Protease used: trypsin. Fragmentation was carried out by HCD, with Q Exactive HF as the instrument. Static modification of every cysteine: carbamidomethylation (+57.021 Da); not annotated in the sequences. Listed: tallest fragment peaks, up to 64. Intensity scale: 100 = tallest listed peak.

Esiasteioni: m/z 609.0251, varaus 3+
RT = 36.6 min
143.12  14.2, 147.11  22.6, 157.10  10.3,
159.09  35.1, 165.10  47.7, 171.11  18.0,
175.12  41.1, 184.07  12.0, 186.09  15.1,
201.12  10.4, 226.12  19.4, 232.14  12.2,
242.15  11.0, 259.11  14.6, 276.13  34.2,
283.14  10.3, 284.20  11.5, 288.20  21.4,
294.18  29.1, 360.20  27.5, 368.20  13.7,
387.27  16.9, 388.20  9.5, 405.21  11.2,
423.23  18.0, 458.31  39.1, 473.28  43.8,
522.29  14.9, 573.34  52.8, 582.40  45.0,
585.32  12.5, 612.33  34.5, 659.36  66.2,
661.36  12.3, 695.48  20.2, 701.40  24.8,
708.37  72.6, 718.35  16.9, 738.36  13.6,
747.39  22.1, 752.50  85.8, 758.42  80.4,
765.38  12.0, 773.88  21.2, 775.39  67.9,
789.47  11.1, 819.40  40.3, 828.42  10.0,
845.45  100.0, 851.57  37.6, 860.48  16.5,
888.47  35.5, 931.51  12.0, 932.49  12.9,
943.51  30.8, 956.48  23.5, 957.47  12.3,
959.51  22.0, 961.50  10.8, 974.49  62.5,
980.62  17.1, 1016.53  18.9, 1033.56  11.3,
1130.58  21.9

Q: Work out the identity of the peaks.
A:
y1	175.12
y2	288.20
y3	387.27
y4	458.31
y5	573.34
y6	701.40
y7	758.42
y8	845.45
y8^2+	423.23
y9	974.49
y11	1130.58
b6	582.40
b7	695.48
b8	752.50
b9	851.57
b10	980.62
y8-NH3	828.42
y9-H2O	956.48
y9-NH3	957.47
internal-VA-CO	143.12
internal-GV	157.10
internal-VA	171.11
internal-GQ	186.09
internal-AGL	242.15
internal-LVA	284.20

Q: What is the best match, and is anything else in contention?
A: KLVAGLLGVESGQDAVIR 99%

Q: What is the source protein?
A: (thale cress) hypothetical protein (AT9943_LOCUS3315, A0A7G2E0K4), residues 191 to 208; it is shared, with other genes numbering 7.

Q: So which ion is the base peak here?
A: The peak at m/z 845.45 belongs to y8, i.e. the last 8 residues (SGQDAVIR), charge 1+.

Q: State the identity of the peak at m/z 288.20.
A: The m/z 288.20 peak is y2, meaning the last 2 residues (IR), charge 1+.

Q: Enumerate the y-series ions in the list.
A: y1, y2, y3, y4, y5, y6, y7, y8, y9 and y11.